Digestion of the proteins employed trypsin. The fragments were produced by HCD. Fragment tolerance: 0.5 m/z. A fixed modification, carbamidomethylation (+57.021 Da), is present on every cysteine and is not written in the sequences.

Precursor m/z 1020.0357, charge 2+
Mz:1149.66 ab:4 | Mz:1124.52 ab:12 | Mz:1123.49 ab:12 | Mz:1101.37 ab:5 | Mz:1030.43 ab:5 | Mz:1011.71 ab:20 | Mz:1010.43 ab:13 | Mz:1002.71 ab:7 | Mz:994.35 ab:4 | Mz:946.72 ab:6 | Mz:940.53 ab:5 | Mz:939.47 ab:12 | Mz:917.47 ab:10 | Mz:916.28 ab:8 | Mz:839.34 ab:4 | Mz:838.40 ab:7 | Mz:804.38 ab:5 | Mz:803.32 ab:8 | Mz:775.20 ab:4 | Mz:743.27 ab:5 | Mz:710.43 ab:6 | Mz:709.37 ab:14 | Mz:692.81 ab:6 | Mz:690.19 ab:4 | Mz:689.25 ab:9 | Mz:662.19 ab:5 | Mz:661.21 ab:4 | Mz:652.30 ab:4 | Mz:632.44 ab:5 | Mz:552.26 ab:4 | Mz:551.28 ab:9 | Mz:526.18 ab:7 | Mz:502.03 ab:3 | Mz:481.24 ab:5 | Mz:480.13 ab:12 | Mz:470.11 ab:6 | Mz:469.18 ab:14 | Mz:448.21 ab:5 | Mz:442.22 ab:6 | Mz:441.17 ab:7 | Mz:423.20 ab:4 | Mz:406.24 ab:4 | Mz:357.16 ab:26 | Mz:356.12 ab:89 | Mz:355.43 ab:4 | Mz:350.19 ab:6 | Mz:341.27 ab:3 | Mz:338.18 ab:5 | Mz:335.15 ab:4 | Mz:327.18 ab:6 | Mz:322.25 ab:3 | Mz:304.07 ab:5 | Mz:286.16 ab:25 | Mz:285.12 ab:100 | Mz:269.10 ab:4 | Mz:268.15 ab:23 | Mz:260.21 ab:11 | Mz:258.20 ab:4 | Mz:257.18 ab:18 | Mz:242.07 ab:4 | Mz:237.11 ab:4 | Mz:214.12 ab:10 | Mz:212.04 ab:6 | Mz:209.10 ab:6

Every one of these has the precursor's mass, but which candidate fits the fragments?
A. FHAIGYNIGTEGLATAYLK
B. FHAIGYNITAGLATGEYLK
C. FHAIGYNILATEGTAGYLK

C.

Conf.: 99%
Annotation: y2 (260.21), y3 (423.20), y4 (480.13), y5 (551.28), y6 (652.30), y7 (709.37), y8 (838.40), y9 (939.47), y10 (1010.43), y11 (1123.49), b2 (285.12), b3 (356.12), b4 (469.18), b5 (526.18), b6 (689.25), b7 (803.32), b8 (916.28), y2-H2O (242.07), y3-NH3 (406.24), b3-H2O (338.18), a2 (257.18), a4 (441.17), a6 (661.21), b3 13C (357.16), b4 13C (470.11), y4 13C (481.24), y5 13C (552.26), b6 13C (690.19), y7 13C (710.43), b7 13C (804.38), y8 13C (839.34), y9 13C (940.53)